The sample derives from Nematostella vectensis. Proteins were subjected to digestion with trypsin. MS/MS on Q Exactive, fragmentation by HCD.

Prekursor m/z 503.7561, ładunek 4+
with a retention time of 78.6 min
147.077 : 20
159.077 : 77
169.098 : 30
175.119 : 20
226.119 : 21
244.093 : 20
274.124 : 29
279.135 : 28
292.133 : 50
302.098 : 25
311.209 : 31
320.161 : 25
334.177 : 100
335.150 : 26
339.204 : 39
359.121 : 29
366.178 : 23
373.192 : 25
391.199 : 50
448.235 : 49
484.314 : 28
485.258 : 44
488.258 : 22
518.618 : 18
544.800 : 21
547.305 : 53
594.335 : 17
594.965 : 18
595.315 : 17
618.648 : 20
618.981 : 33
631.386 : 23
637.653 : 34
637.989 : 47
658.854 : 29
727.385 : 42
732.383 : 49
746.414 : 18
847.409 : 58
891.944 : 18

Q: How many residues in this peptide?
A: The peptide is 18 residues long.

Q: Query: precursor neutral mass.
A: Neutral mass = 4 × (m/z − 1.00728) = 2010.995 Da.

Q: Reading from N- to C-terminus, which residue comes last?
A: Arginine, written R.

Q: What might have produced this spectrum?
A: TGADDVHEVLKDGQVLC[+57.0215]R, almost certain

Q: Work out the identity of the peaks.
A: b2 (159.077), y1 (175.119), int. GAD (244.093), int. LC[+57.0215] (274.124), int. ADD (302.098), y2 (335.150), int. GADD (359.121), int. VHE (366.178), int. VLC[+57.0215] (373.192), y3 (448.235), y12^3 (485.258), y8^2 (488.258), y9^2 (544.800), y4 (547.305), y10^2 (594.335), y15^3 (594.965), y16^3 (618.648), y16^3 13C (618.981), y17^3 (637.653), y17^3 13C (637.989), y11^2 (658.854), y12^2 (727.385), y6 (732.383), y7 (847.409), y15^2 (891.944)

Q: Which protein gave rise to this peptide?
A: Transgelin (NEMVEDRAFT_v1g161196, A7RPC0), residues 47 to 64.

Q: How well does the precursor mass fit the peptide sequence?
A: The calculated m/z is 503.7521, so the error is +7.9 ppm.